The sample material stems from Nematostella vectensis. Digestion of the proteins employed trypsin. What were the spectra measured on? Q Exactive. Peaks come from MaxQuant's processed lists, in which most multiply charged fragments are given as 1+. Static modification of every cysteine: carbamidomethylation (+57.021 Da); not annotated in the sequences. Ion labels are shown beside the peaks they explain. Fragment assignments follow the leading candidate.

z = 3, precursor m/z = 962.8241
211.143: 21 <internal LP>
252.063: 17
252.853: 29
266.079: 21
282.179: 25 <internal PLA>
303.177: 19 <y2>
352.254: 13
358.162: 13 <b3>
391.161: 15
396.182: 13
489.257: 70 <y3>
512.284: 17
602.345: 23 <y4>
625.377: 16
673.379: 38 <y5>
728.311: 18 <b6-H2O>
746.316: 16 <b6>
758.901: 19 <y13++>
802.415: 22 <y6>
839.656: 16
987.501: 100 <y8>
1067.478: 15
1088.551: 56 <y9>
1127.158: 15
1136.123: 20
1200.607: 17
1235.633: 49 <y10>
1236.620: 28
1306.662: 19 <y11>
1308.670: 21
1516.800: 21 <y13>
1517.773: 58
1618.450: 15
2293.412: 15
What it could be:
1) EIDWMALNGINLPLAFTGQEAIWQR: near certain
Chemical formula: C132H200N34O37S | Calculated monoisotopic mass: 2885.4534 Da | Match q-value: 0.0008 | Taxon: Nematostella vectensis | Neutral mass: 2885.450 Da